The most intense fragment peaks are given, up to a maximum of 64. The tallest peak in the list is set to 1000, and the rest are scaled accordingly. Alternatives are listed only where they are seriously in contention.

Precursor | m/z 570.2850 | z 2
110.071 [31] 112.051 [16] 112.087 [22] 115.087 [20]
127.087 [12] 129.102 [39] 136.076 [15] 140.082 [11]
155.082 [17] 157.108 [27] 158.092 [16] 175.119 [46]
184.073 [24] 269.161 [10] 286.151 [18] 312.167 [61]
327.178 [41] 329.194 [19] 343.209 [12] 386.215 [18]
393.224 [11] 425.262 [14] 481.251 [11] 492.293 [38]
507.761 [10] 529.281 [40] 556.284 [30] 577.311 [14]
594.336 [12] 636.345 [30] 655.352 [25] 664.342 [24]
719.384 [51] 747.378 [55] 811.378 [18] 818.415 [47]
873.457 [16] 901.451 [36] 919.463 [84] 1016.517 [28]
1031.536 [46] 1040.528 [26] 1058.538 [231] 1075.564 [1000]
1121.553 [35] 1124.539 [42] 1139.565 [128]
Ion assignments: y1 +R 175.12, y3 +PG 329.19, b5 577.31, b6 +S 664.34, b7 +M(ox) 811.38, y1-18 157.11, y1-17 158.09, y3-17 312.17, y6-64 556.28, y7-64 655.35, y8-64 818.42, y9-64 919.46, b7-64 747.38, b9-64 901.45, a3 393.22, a6 636.35, p 1139.57, immonium R-17 112.09, immonium Y 136.08
Proposed peptide: RTYVGSM(ox)PGR
Chance of being right: 90%
Mods: oxidation on M7
Monoisotopic mass: 1138.5553 Da
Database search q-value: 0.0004
From protein: Lon protease homolog 2, peroxisomal (LONP2, Q86WA8)
Location: 415-424
Protein's organism: Homo sapiens
Precursor neutral mass: 1138.555 Da
Order not shown by the fragments: R1-G5, P8-G9

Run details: Origin (species): Homo sapiens. Digestion: none; peptides measured without protease treatment. MS used: orbitrap.